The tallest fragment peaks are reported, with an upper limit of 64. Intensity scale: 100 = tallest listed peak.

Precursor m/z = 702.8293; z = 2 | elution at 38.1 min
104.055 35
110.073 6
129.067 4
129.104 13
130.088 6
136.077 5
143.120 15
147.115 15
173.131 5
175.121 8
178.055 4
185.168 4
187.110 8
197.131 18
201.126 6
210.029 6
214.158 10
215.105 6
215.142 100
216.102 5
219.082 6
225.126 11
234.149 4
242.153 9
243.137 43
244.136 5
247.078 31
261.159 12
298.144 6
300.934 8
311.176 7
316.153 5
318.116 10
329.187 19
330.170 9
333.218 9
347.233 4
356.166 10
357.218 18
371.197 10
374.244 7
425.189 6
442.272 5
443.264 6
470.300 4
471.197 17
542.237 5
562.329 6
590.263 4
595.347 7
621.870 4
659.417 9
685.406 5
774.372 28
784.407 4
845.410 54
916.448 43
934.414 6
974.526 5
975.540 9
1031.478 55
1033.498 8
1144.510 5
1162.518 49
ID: EIMDAAN(-17.03)DTGASVK [moderate]
Ions assigned: [(104.055, "imm M"), (129.067, "int GA"), (129.104, "y1-18"), (130.088, "y1-17"), (147.115, "y1"), (187.110, "int SV"), (215.142, "a2"), (216.102, "int GAS"), (219.082, "int MD-28"), (225.126, "b2-18"), (243.137, "b2"), (247.078, "int MD"), (318.116, "int MDA"), (333.218, "y3"), (356.166, "b3-18"), (443.264, "y5-18"), (471.197, "b4-18"), (542.237, "b5-18"), (562.329, "y6"), (774.372, "y8"), (845.410, "y9"), (916.448, "y10"), (1031.478, "y11"), (1144.510, "y12-18"), (1162.518, "y12")]

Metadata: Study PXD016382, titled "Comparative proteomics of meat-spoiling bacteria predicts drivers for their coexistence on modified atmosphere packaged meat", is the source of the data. Conditions of this sample: material: bacterial cells; medium: meat simulation medium; time: exponential growth phase. Cleaved with trypsin. Precursors were fragmented using HCD; instrument: Q Exactive HF-X.